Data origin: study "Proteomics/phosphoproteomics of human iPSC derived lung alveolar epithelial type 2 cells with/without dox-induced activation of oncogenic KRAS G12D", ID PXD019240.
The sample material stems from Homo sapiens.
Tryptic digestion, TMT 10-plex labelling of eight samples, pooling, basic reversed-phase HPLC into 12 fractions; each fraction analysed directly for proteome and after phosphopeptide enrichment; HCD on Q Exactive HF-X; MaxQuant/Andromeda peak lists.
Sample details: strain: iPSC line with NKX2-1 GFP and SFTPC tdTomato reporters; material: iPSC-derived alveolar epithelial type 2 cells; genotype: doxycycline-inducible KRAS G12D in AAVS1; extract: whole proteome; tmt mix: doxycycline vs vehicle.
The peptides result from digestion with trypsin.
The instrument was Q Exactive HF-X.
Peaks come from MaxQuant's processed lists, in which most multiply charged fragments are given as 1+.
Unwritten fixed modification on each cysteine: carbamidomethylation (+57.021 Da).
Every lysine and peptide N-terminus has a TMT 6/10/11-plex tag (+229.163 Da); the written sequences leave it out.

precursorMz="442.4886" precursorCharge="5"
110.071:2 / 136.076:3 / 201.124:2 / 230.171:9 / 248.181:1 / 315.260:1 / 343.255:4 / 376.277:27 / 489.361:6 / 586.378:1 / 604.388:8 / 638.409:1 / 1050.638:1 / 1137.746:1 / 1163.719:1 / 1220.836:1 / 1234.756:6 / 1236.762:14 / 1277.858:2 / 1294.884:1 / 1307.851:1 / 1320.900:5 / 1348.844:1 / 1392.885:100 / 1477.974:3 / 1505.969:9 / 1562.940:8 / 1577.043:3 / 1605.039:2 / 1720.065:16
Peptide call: IYKKGDIVDIK
Posterior probability: 99%
Mods: only the fixed ones
Calculated mass: 2207.4065 Da
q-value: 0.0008
Taxon: Homo sapiens
Measured neutral mass: 2207.407 Da
What each peak is: 1392.89 b6, 376.28 y1, 1720.07 b9, 230.17 whole tag, 1505.97 b7, 604.39 y3, 489.36 y2, 343.26 b1, 1477.97 a7, 136.08 immonium Y, 1577.04 a8, 1605.04 b8, 1277.86 b5, 1220.84 b4, 315.26 a1, 586.38 y3-H2O